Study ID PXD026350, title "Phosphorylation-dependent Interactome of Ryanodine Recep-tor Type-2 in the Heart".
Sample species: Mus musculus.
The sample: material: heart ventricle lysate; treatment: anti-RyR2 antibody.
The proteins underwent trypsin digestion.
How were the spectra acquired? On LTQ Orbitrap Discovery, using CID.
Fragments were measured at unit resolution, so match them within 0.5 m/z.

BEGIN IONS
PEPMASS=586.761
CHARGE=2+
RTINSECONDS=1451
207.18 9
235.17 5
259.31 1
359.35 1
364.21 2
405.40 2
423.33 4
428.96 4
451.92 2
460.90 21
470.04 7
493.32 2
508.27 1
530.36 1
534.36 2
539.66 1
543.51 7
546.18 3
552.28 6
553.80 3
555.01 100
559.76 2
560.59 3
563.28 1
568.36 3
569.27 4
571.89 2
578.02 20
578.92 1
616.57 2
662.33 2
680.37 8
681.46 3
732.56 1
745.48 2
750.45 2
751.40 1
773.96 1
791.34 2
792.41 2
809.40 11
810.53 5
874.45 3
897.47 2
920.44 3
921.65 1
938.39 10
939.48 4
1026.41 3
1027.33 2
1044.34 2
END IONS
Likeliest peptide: SFEEKEM[+15.9949]EK [0.99]
Chemical formula: C49H77N11O20S
Theoretical neutral mass: 1171.5067 Da
Matched intensity: 44%
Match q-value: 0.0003
Precursor neutral mass: 1171.507 Da
Order not fixed by the main ion series: M7-E8
Annotation: 207.18 a2, 235.17 b2, 364.21 b3, 423.33 y3, 460.90 y7-H2O 2+, 493.32 b4, 543.51 y8 2+, 552.28 y4, 578.02 precursor-H2O 2+, 680.37 y5, 681.46 y5 isotope, 750.45 b6, 751.40 b6 isotope, 791.34 y6-H2O, 809.40 y6, 810.53 y6 isotope, 920.44 y7-H2O, 938.39 y7, 939.48 y7 isotope, 1026.41 b8, 1027.33 b8 isotope